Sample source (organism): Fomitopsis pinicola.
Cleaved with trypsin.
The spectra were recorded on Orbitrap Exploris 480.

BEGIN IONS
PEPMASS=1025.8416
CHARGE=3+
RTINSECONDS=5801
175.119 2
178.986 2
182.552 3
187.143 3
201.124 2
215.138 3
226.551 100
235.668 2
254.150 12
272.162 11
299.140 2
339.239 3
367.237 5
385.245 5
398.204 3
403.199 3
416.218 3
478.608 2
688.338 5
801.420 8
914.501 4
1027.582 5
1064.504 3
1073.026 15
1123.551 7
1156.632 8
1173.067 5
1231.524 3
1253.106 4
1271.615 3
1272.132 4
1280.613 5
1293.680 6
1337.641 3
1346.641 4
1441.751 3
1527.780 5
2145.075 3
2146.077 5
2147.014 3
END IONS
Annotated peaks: 175.12 [y1], 688.34 [y6], 801.42 [y7], 914.50 [y8], 1027.58 [y9], 1156.63 [y10], 1293.68 [y11], 1527.78 [y13], 1073.03 [y18 2+], 1123.55 [y19 2+], 1173.07 [y20 2+], 1280.61 [y23 2+], 272.16 [b3], 385.25 [b4], 1064.50 [y18-NH3 2+], 1271.62 [y23-H2O 2+], 1337.64 [y24-NH3 2+], 254.15 [b3-H2O], 367.24 [b4-H2O], 187.14 [internal LT-CO], 201.12 [internal TV], 215.14 [internal LT], 403.20 [internal TLMG]
Sequences that fit: {"GLTLMGGTVTPEEFDSFHELILNQEAAR": "near certain, 99%"}
PTMs: none
Calculated monoisotopic mass: 3074.5019 Da
Error: +0.3 ppm
Intensity explained: 46%
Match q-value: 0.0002
Source protein: Cytochrome b5 heme-binding domain-containing protein (FOMPIDRAFT_1059777, S8FIT0)
Stretches of unproven order: G1-T3, G6-T8, P11-D15, S16-F17, N23-A27